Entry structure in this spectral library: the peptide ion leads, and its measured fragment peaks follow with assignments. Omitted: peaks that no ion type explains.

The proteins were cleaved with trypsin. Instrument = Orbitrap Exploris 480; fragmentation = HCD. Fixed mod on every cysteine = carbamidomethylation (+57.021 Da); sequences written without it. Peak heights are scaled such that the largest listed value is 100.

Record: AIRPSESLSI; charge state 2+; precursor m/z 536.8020
```
	102.055 15 E immonium
	132.102 50 y1
	157.133 16 a2
	185.127 16 b2
	201.123 28 y2-H2O
	219.134 84 y2
	330.163 24 ESL internal
	654.357 15 b6
	723.379 23 b7-H2O
	741.388 58 b7
	826.478 44 a8
	854.472 100 b8
	923.489 21 b9-H2O
	941.504 41 b9
```
Est. probability: 0.99

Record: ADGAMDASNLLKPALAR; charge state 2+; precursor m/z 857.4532
```
	175.119 23 y1
	244.093 19 b3
	246.156 8 y2
	260.105 9 GAM internal
	287.136 8 a4
	315.129 26 b4
	375.135 11 DGAM internal
	446.171 13 b5
	527.330 100 y5
	561.196 9 b6
	577.354 10 y11++
	655.427 33 y6
	764.422 15 y15++
	768.510 28 y7
	848.937 12 precursor-NH3++
	881.593 12 y8
	946.390 15 b10
	995.635 14 y9
	1082.673 29 y10
	1153.716 17 y11
	1268.733 25 y12
	1399.776 12 y13
```
Est. probability: 0.99